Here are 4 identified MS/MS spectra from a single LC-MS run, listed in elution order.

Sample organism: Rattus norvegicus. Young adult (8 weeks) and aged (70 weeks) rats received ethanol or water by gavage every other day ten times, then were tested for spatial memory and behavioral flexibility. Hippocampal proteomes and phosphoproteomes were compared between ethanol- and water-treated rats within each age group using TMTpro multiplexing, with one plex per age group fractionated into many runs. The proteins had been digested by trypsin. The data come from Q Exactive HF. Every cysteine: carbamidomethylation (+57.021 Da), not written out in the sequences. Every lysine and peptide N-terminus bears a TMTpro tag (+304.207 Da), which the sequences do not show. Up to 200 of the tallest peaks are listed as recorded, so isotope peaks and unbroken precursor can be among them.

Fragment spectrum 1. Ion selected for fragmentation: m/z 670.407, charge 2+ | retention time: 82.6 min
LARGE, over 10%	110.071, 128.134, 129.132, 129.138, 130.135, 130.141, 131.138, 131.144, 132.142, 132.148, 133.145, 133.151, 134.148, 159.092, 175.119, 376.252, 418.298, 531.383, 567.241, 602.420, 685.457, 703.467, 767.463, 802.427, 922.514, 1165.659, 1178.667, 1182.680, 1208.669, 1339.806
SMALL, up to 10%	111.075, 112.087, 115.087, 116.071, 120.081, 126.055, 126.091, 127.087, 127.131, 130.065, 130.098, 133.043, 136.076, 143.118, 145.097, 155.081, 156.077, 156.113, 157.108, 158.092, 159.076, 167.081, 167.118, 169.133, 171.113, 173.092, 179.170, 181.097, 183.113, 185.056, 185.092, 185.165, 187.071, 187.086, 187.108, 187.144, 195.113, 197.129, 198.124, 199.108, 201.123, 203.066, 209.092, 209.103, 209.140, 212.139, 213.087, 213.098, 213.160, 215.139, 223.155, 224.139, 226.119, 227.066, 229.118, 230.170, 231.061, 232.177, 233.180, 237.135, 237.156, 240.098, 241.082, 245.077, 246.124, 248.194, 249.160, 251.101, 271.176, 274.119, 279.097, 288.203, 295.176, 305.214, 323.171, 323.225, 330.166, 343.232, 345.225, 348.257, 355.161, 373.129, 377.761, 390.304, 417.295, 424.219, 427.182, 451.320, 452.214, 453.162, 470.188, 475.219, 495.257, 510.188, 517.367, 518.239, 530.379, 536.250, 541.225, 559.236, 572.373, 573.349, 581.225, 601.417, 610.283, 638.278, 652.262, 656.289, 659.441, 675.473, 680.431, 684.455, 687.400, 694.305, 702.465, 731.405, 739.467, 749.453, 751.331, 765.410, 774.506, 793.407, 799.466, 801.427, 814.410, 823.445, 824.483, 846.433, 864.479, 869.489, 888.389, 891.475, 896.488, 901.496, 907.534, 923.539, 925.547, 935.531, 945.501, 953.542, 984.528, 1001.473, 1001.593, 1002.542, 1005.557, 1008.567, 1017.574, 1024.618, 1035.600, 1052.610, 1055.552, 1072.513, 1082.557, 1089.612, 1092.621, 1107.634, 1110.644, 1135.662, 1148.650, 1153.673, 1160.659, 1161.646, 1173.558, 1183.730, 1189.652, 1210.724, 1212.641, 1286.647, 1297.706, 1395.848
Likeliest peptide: IVYSWVIR
Match confidence: confident
Not ruled out: none
Fragment assignments:
imm. R-NH3: 112.087
reporter ion: 127.131
reporter ion: 128.134
reporter ion: 129.132
reporter ion: 129.138
reporter ion: 130.135
reporter ion: 130.141
reporter ion: 131.138
reporter ion: 131.144
reporter ion: 132.142
reporter ion: 132.148
reporter ion: 133.145
reporter ion: 133.151
reporter ion: 134.148
imm. Y: 136.076
y1-H2O: 157.108
y1-NH3: 158.092
imm. W: 159.092
y1: 175.119
y2-NH3: 271.176
y2: 288.203
intact tag: 305.214
a1: 390.304
b1: 418.298
b2: 517.367
y4: 573.349
b3: 680.431
a4: 739.467
b4-H2O: 749.453
b4: 767.463
y6: 823.445
y7: 922.514
a5: 925.547
b5-H2O: 935.531
b5: 953.542
a6: 1024.618
b6: 1052.610
precursor: 1339.806

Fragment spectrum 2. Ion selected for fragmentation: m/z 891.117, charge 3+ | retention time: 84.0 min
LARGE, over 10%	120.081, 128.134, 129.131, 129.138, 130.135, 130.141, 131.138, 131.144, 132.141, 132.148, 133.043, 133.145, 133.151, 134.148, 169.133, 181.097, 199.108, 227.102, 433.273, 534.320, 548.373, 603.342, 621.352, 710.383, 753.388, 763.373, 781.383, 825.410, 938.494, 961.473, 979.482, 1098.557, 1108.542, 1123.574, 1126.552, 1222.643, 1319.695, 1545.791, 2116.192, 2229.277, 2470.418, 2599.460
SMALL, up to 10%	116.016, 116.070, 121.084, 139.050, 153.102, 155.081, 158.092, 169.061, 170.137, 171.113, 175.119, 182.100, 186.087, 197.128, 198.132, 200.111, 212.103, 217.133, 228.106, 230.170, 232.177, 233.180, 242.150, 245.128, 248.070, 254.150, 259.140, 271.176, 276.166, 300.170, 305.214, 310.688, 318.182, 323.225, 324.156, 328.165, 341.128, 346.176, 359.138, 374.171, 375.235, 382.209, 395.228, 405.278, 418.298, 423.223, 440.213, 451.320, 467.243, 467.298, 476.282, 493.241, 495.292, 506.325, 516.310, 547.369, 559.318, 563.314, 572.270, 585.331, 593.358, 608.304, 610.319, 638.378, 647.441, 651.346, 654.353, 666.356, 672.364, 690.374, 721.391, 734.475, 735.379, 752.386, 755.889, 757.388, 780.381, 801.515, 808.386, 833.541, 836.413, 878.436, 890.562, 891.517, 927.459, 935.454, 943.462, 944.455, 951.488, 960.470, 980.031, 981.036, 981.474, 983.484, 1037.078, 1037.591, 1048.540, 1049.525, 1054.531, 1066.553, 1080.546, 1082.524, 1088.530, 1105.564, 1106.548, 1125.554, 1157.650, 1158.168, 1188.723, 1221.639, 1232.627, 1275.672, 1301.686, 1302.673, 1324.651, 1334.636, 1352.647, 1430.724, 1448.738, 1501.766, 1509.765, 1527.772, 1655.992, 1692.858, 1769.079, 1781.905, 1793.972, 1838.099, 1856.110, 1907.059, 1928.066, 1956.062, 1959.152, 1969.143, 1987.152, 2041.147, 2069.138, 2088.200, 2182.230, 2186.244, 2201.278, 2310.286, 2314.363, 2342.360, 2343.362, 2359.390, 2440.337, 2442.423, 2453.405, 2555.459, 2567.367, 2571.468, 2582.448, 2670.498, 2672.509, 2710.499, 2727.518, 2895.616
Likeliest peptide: QTSCPTFPEPVGQLDFSTVTR
Match confidence: confident
Not ruled out: none
Fragment assignments:
imm. F: 120.081
imm. F iso1: 121.084
reporter ion: 128.134
reporter ion: 129.131
reporter ion: 129.138
reporter ion: 130.135
reporter ion: 130.141
reporter ion: 131.138
reporter ion: 131.144
reporter ion: 132.141
reporter ion: 132.148
imm. C(cam): 133.043
reporter ion: 133.145
reporter ion: 133.151
reporter ion: 134.148
y1-NH3: 158.092
int. PV-CO: 169.133
int. PV-CO iso1: 170.137
int. PT-CO: 171.113
y1: 175.119
int. PT-H2O: 181.097
int. PT-H2O iso1: 182.100
int. GQ: 186.087
int. PV: 197.128
int. PV iso1: 198.132
int. PT: 199.108
int. PT iso1: 200.111
int. FP-CO: 217.133
int. PE: 227.102
int. PE iso1: 228.106
int. QL: 242.150
int. FP: 245.128
int. SC: 248.070
int. PVG: 254.150
y2-NH3: 259.140
y2: 276.166
intact tag: 305.214
int. PEP: 324.156
int. PTF-H2O: 328.165
int. CPT-H2O: 341.128
int. PTF: 346.176
int. CPT: 359.138
int. FPE: 374.171
y3: 375.235
int. PVGQ: 382.209
a1: 405.278
int. PEPV: 423.223
b1: 433.273
y4: 476.282
int. PVGQL: 495.292
a2: 506.325
b2-H2O: 516.310
b2: 534.320
y5: 563.314
int. PTFPE: 572.270
a3: 593.358
b3-H2O: 603.342
int. PEPVGQ: 608.304
int. PVGQLD: 610.319
b3: 621.352
y12-H2O^2: 651.346
y6: 710.383
a4: 753.388
b4-H2O: 763.373
b4: 781.383
y7-NH3: 808.386
y7: 825.410
b5: 878.436
y8: 938.494
a6: 951.488
b6-H2O: 961.473
b6: 979.482
y9-H2O: 1048.540
y9-NH3: 1049.525
y9: 1066.553
a7: 1098.557
y10-H2O: 1105.564
y10-NH3: 1106.548
b7-H2O: 1108.542
y10: 1123.574
b7: 1126.552
y11: 1222.643
y12-H2O: 1301.686
y12-NH3: 1302.673
y12: 1319.695
a9: 1324.651
b9-H2O: 1334.636
b9: 1352.647
y13-H2O: 1430.724
y13: 1448.738
y14-H2O: 1527.772
y14: 1545.791
y15: 1692.858

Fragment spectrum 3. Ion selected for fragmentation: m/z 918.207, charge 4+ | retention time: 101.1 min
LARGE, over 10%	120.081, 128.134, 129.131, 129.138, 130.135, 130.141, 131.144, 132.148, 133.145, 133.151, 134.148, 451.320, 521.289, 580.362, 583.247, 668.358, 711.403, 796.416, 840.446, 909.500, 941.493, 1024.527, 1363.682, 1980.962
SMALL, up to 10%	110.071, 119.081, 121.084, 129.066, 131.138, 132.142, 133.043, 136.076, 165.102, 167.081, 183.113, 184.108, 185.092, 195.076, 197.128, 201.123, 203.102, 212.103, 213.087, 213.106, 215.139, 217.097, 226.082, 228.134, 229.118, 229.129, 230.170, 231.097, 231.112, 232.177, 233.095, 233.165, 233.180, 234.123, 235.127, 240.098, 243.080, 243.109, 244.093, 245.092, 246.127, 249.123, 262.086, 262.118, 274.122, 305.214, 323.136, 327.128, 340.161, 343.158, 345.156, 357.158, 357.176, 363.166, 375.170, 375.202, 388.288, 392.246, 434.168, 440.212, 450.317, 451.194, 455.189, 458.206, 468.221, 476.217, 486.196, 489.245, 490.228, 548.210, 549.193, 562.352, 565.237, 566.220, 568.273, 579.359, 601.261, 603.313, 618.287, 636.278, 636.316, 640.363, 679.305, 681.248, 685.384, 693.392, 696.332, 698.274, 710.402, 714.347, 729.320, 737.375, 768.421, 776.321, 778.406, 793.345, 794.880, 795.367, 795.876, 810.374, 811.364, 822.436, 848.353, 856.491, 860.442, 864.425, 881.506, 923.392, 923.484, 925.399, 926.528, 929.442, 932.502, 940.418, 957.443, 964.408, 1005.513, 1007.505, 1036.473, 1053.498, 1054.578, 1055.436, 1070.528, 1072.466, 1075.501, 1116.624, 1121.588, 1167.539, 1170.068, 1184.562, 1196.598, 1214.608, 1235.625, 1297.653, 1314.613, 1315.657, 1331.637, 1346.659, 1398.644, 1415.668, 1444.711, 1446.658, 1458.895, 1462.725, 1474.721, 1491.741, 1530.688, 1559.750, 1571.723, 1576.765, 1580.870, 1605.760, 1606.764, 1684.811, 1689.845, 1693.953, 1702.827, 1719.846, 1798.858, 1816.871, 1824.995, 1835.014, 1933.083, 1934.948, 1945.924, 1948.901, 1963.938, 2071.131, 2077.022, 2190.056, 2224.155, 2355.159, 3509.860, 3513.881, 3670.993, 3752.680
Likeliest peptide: SEFQIDPNQQDINFINFTCLTEMEK
Match confidence: confident
Not ruled out: none
Fragment assignments:
imm. F: 120.081
imm. F iso1: 121.084
reporter ion: 128.134
reporter ion: 129.131
reporter ion: 129.138
reporter ion: 130.135
reporter ion: 130.141
reporter ion: 131.138
reporter ion: 131.144
reporter ion: 132.142
reporter ion: 132.148
imm. C(cam): 133.043
reporter ion: 133.145
reporter ion: 133.151
reporter ion: 134.148
int. PN-CO: 184.108
int. DP-CO: 185.092
int. LT-H2O: 197.128
int. ID-CO: 201.123
int. TE-CO: 203.102
int. PN: 212.103
int. DP: 213.087
int. PN iso1: 213.106
int. LT: 215.139
int. IN: 228.134
int. ID: 229.118
int. TE: 231.097
int. FT-H2O: 231.112
int. NF-CO: 234.123
int. NF-CO iso1: 235.127
int. NQ: 243.109
int. QD: 244.093
int. CL-CO: 246.127
int. FT: 249.123
int. TC: 262.086
int. NF: 262.118
int. CL: 274.122
intact tag: 305.214
int. DPN: 327.128
int. PNQ: 340.161
int. DIN: 343.158
int. NFT-H2O: 345.156
int. TCL-H2O: 357.158
int. QID: 357.176
int. NFT: 363.166
int. TCL: 375.170
int. INF: 375.202
b1: 392.246
int. IDPN: 440.212
y1: 451.320
int. DPNQ: 455.189
int. PNQQ: 468.221
int. TCLT: 476.217
int. NQQD: 486.196
int. NFIN: 489.245
int. DINF: 490.228
b2: 521.289
y2-H2O: 562.352
y2: 580.362
int. PNQQD: 583.247
a3: 640.363
b3: 668.358
y3-H2O: 693.392
int. PNQQDI: 696.332
y3: 711.403
a4: 768.421
b4-H2O: 778.406
b4: 796.416
y4-H2O: 822.436
y4: 840.446
a5: 881.506
b5: 909.500
y5-H2O: 923.484
y5: 941.493
b6-NH3: 1007.505
b6: 1024.527
y6: 1054.578
b7: 1121.588
y7-H2O: 1196.598
y7: 1214.608
b8: 1235.625
y8-H2O: 1297.653
y8: 1315.657
b9-NH3: 1346.659
b9: 1363.682
y9-H2O: 1444.711
y9: 1462.725
b10-NH3: 1474.721
b10: 1491.741
y10-NH3: 1559.750
y10: 1576.765
b11: 1606.764
y11: 1689.845
b12-NH3: 1702.827
b12: 1719.846
b13-NH3: 1816.871
b14-NH3: 1963.938
b14: 1980.962
b15-NH3: 2077.022
b17: 2355.159

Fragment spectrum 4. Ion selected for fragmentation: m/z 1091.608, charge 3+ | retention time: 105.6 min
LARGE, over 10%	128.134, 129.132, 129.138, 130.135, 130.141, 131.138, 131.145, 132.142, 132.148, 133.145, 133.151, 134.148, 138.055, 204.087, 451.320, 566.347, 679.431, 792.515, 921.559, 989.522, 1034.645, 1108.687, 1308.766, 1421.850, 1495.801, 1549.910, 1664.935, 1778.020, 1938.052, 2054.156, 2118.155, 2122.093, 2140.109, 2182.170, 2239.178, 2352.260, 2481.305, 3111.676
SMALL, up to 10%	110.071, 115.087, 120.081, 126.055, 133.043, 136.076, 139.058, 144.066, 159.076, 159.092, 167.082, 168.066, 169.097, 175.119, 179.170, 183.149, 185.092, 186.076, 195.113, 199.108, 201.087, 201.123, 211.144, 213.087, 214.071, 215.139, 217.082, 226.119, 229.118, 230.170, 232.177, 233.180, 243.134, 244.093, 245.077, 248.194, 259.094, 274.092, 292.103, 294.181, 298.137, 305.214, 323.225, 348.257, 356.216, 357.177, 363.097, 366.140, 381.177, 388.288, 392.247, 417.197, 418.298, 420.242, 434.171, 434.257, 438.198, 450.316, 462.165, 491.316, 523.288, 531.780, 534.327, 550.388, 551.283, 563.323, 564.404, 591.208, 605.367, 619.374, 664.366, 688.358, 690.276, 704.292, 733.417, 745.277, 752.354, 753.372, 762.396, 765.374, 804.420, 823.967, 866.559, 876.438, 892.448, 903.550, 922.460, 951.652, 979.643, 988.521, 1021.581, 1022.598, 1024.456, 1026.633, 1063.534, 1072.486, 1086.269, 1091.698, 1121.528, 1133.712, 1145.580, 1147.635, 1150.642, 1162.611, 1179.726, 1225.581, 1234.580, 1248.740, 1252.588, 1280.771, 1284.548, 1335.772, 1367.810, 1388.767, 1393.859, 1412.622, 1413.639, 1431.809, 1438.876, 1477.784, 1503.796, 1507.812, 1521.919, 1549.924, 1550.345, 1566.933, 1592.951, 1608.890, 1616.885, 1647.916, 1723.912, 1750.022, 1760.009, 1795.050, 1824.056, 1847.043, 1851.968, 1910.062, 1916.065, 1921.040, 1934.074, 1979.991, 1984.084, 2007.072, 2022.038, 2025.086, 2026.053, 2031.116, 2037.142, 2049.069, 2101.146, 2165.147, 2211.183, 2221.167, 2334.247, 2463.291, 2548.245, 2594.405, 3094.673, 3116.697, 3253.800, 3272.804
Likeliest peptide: EKIEAELQDICSDVLELLDK
Match confidence: confident
Not ruled out: none
Fragment assignments:
reporter ion: 128.134
reporter ion: 129.132
reporter ion: 129.138
reporter ion: 130.135
reporter ion: 130.141
reporter ion: 131.138
reporter ion: 131.145
reporter ion: 132.142
reporter ion: 132.148
imm. C(cam): 133.043
reporter ion: 133.145
reporter ion: 133.151
reporter ion: 134.148
int. EA: 201.087
int. DI-CO: 201.123
int. IE-CO: 215.139
int. DI: 229.118
int. IE: 243.134
int. QD: 244.093
intact tag: 305.214
int. LEL: 356.216
int. LQD: 357.177
int. CSD: 363.097
b1: 434.257
y1: 451.320
int. CSDV: 462.165
y2: 566.347
y3: 679.431
y4: 792.515
b9-H2O^2: 823.967
b2: 866.559
y5-H2O: 903.550
y5: 921.559
a3: 951.652
b3: 979.643
y6: 1034.645
b4: 1108.687
y7: 1133.712
b5: 1179.726
y8: 1248.740
a6: 1280.771
b6: 1308.766
y9: 1335.772
a7: 1393.859
b7: 1421.850
y10-H2O: 1477.784
y10: 1495.801
a8: 1521.919
b8: 1549.910
y11: 1608.890
b9-NH3: 1647.916
b9: 1664.935
y12: 1723.912
a10: 1750.022
b10-H2O: 1760.009
b10: 1778.020
y13: 1851.968
a11: 1910.062
b11-NH3: 1921.040
b11: 1938.052
b12-H2O: 2007.072
b12: 2025.086
b13-H2O: 2122.093
b13: 2140.109
y16: 2165.147
a14: 2211.183
b14-H2O: 2221.167
b14: 2239.178
b15-H2O: 2334.247
b15: 2352.260
b16-H2O: 2463.291
b16: 2481.305
b17: 2594.405
precursor: 3272.804